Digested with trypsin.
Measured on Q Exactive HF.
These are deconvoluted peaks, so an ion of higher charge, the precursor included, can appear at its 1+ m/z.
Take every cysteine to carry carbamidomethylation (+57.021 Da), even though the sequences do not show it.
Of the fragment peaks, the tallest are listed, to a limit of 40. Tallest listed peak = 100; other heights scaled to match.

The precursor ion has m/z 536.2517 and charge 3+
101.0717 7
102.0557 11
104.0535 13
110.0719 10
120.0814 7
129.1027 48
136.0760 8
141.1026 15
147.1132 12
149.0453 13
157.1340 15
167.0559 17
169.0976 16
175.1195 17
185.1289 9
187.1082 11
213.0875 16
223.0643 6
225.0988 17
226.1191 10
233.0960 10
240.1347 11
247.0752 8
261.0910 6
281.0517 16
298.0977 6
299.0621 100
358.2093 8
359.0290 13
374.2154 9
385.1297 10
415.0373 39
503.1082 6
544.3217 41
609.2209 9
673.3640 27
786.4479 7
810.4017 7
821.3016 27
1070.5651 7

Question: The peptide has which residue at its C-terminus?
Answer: R, that is, arginine.

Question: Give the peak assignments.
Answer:
m/z 175.12: y(1)
m/z 374.22: y(3)
m/z 544.32: y(5)
m/z 673.36: y(6)
m/z 786.45: y(7)
m/z 225.10: b(2)
m/z 385.13: b(3)
m/z 609.22: b(5)
m/z 821.30: b(7)
m/z 101.07: immonium Q
m/z 102.06: immonium E
m/z 110.07: immonium H

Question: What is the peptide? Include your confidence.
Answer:
  SHCHSPDIEGLQAR 99%

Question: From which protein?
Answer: FLYWCH-type zinc finger-containing protein 1 (Flywch1, Q8CI03), residues 290 to 303.

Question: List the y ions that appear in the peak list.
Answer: y1, y3, y5, y6 and y7.